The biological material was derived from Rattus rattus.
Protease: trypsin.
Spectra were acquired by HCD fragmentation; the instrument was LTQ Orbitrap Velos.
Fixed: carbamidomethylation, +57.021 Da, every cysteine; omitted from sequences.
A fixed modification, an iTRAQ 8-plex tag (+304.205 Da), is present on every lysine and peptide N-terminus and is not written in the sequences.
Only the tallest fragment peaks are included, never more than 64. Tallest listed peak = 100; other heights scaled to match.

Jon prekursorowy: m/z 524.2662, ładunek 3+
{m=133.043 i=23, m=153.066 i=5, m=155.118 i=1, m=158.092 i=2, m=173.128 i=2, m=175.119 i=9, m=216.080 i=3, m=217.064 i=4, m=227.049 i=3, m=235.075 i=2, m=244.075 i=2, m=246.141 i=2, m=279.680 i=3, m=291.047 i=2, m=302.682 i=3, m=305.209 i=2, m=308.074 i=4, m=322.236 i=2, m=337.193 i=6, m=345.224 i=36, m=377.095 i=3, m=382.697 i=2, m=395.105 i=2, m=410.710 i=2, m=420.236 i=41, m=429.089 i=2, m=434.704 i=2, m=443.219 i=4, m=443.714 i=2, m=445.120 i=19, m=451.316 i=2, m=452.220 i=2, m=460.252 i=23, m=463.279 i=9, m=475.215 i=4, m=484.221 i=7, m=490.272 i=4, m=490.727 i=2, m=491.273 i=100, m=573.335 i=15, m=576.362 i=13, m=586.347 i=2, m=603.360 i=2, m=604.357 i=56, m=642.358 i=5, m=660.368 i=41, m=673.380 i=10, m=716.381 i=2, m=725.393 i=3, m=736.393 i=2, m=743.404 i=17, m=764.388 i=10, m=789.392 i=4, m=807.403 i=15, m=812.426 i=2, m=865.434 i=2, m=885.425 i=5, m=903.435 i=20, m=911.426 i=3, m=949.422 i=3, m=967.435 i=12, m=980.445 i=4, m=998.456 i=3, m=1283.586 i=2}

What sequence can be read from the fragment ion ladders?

The precursor's neutral mass is 1569.777 Da, given m/z 524.2662 and charge 3+.

y ions in order from the C-terminus, measured from water plus a proton (19.018):
y1 175.119: +156.101 = R
y3 345.224: +170.105 = maybe A + V, or G + L/I; order not shown
y4 460.252: +115.028 = D
y5 573.335: +113.083 = L/I
y6 660.368: +87.033 = S
y7 807.403: +147.035 = M(+15.99)
y8 967.435: +160.032 = C(+57.02)
How far from the last y ion to MH+? 603.35 = maybe L/I + W, after taking off the terminal +304.21; order not shown

b series, N-terminal residue first, counted from a proton (1.007):
b1 420.236: +419.229 = D with the terminal +304.21
b2 491.273: +71.037 = A
b3 604.357: +113.084 = L/I
b4 764.388: +160.031 = C(+57.02)
b5 911.426: +147.038 = M(+15.99)
b6 998.456: +87.030 = S
b(n) 1283.586: +285.130 = maybe E + R, or V + W; order not shown
From the end of the b ladder to the whole peptide (MH+, less water): 269.19 = maybe L/I + R; order not shown

From b 1283.586, y 345.224 and the neutral mass: 57.02 = G
From b 1283.586, y 175.119 and the neutral mass: 113.09 = L/I

The spectrum is assigned to DAICM(+15.99)SLDGLR, calculated mass 1569.780 Da. The masses do not tell L from I, so that choice is not read from the ladders.

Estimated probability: 0.99
Peak assignments: {"y1": 175.119, "y3": 345.224, "y4": 460.252, "y5": 573.335, "y6": 660.368, "y7": 807.403, "y8": 967.435, "y8++": 484.221, "b1": 420.236, "b2": 491.273, "b3": 604.357, "b4": 764.388, "b5": 911.426, "b6": 998.456, "b9": 1283.586, "y1-NH3": 158.092, "y6-H2O": 642.358, "y7-CH4SO": 743.404, "y7-H2O": 789.392, "y8-CH4SO": 903.435, "y8-H2O": 949.422, "y8-CH4SO++": 452.220, "y8-H2O++": 475.215, "b3-H2O": 586.347, "b6-H2O": 980.445, "a2": 463.279, "a3": 576.362, "a4": 736.393, "int(M(+15.99)S-H2O)": 217.064, "int(M(+15.99)S)": 235.075, "int(CM(+15.99))": 308.074, "int(CM(+15.99)S-H2O)": 377.095, "int(CM(+15.99)S)": 395.105, "Imm-C(cam)": 133.043, "intact tag": 305.209}